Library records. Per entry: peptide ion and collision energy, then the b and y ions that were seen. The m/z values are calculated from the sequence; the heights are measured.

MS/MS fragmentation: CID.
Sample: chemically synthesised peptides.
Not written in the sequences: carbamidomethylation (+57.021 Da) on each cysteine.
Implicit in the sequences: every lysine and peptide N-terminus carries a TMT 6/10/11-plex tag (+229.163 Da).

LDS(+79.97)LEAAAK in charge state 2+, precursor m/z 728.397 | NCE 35
- 343.254|170 b1
- 359.718|40 y5++
- 376.276|620 y1
- 416.260|10 y6++
- 447.313|370 y2
- 458.281|1000 b2
- 499.760|140 y7++
- 518.350|380 y3
- 557.273|30 y8++
- 589.387|660 y4
- 625.280|160 b3
- 718.430|290 y5
- 738.364|10 b4
- 831.514|780 y6
- 867.406|370 b5
- 938.443|210 b6
- 998.512|450 y7
- 1009.480|220 b7
- 1080.518|220 b8
- 1113.539|50 y8

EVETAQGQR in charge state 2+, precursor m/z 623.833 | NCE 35
- 175.119|20 y1
- 244.632|20 y4++
- 280.151|20 y5++
- 303.178|112 y2
- 330.675|31 y6++
- 359.213|623 b1
- 360.199|122 y3
- 395.196|20 y7++
- 444.730|51 y8++
- 458.281|388 b2
- 488.258|102 y4
- 559.295|408 y5
- 587.324|949 b3
- 660.342|857 y6
- 688.371|408 b4
- 759.409|500 b5
- 789.385|449 y7
- 887.467|663 b6
- 888.453|1000 y8
- 944.489|265 b7
- 1072.547|551 b8

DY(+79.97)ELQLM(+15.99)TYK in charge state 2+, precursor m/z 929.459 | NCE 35
- 345.197|240 b1
- 376.276|580 y1
- 539.339|420 y2
- 588.227|120 b2
- 640.387|720 y3
- 717.269|490 b3
- 757.364|60 y9++
- 787.422|500 y4
- 830.353|680 b4
- 900.506|480 y5
- 958.412|1000 b5
- 1028.565|310 y6
- 1071.496|920 b6
- 1141.649|270 y7
- 1218.531|340 b7
- 1270.691|80 y8
- 1319.579|40 b8
- 1482.642|140 b9
- 1513.721|110 y9

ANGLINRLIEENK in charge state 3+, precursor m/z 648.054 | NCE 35
- 188.642|27 y1++
- 301.207|135 b1
- 376.276|432 y1
- 415.250|135 b2
- 472.272|162 b3
- 484.796|514 b7++
- 487.790|54 y6++
- 490.319|703 y2
- 541.338|216 b8++
- 565.840|108 y7++
- 585.356|595 b4
- 597.880|297 b9++
- 619.361|1000 y3
- 622.862|189 y8++
- 662.401|892 b10++
- 679.404|135 y9++
- 698.440|541 b5
- 726.922|757 b11++
- 735.946|162 y10++
- 748.404|811 y4
- 764.456|324 y11++
- 783.944|622 b12++
- 812.483|297 b6
- 821.478|676 y12++
- 861.488|378 y5
- 968.584|27 b7
- 974.572|378 y6
- 1194.752|54 b9
- 1323.795|54 b10
- 1452.837|27 b11

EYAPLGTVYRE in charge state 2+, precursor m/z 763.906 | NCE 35
- 304.162|24 y2
- 359.213|385 b1
- 467.225|48 y3
- 503.272|24 y9++
- 522.276|566 b2
- 566.293|72 y4
- 584.803|36 y10++
- 593.313|819 b3
- 667.341|96 y5
- 690.366|494 b4
- 724.362|157 y6
- 803.450|205 b5
- 837.446|48 y7
- 860.472|120 b6
- 934.499|1000 y8
- 961.519|217 b7
- 1005.536|410 y9
- 1060.588|205 b8
- 1168.600|554 y10
- 1223.651|96 b9

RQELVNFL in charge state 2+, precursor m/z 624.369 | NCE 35
- 279.170|80 y2
- 378.732|130 b4++
- 386.271|50 b1
- 393.213|20 y3
- 428.266|190 b5++
- 485.288|940 b6++
- 492.282|30 y4
- 514.330|150 b2
- 558.822|1000 b7++
- 643.372|90 b3
- 756.457|110 b4
- 855.525|250 b5
- 969.568|230 b6
- 1116.636|20 b7